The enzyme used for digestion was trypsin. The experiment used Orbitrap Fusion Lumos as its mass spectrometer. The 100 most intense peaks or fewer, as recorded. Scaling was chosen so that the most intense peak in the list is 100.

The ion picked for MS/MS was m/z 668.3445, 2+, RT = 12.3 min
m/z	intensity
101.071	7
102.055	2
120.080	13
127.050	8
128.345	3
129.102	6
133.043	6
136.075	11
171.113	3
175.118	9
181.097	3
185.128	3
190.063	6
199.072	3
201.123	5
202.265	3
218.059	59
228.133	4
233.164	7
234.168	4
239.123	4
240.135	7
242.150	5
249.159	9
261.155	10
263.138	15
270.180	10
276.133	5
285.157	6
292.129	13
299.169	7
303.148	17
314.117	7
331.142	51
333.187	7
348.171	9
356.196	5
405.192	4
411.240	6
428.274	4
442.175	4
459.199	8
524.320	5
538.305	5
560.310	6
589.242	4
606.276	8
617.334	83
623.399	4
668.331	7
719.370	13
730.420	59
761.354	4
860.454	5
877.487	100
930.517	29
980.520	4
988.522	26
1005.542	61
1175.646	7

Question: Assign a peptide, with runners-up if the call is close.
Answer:
  C[Carbamidomethyl]GLQFLGNIASR	very high, 99%

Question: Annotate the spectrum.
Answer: 175.118 [y1], 333.187 [y3], 560.310 [y5], 617.334 [y6], 730.420 [y7], 877.487 [y8], 1005.542 [y9], 1175.646 [y11], 218.059 [b2], 331.142 [b3], 459.199 [b4], 606.276 [b5], 860.454 [y8-17], 988.522 [y9-17], 442.175 [b4-17], 589.242 [b5-17], 133.043 [a1], 190.063 [a2], 303.148 [a3], 171.113 [int. GL], 185.128 [int. IA], 228.133 [int. NI], 242.150 [int. LQ], 276.133 [int. QF], 285.157 [int. LGN], 299.169 [int. GLQ], 101.071 [immonium Q], 120.080 [immonium F]

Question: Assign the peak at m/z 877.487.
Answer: At m/z 877.487: y8, corresponding to the last 8 residues (FLGNIASR), charge 1+.

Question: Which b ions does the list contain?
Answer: b2, b3, b4 and b5.

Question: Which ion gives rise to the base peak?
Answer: The signal at m/z 877.487 corresponds to y8, namely the last 8 residues (FLGNIASR), charge 1+.

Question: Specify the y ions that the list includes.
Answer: y1, y3, y5, y6, y7, y8, y9 and y11.